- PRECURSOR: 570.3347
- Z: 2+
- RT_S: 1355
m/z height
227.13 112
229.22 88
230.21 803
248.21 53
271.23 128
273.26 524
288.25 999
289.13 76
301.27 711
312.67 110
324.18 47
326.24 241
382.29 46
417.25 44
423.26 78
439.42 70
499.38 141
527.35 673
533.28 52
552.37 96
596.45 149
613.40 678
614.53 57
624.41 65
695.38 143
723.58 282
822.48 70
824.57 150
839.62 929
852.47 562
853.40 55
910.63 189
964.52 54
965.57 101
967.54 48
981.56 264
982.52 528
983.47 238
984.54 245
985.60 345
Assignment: [+229.1629]-APEPVEIR [very high]
Matched intensity: 60%
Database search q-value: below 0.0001
Source protein: Cadherin-17 (Cdh17, Q9R100)
Residues: 240-247
Neutral mass: 1138.655 Da
Annotation: 288.25 y2 +IR; 417.25 y3 +E; 613.40 y5 +PV; 839.62 y7 +PE; 301.27 b1 +[+229.1629]-A; 527.35 b3 +PE; 624.41 b4 +P; 723.58 b5 +V; 852.47 b6 +E; 965.57 b7 +I; 271.23 y2-NH3; 822.48 y7-NH3; 273.26 a1; 499.38 a3; 596.45 a4 or y5-NH3; 614.53 y5 13C; 853.40 b6 13C

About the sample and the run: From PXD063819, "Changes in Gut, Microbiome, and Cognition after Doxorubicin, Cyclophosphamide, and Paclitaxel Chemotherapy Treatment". Origin (species): Mus musculus. Mice were treated with chemotherapy (doxorubicin, cyclophosphamide and paclitaxel) to relate intestinal inflammation, gut microbiome changes and cognitive changes. Proteins were quantified in one TMT multiplex combining treated and control samples, split into basic-pH super-fractions. Enzyme used for proteolysis: trypsin. Recorded on Orbitrap Eclipse. Fragments were measured at unit resolution, so match them within 0.5 m/z.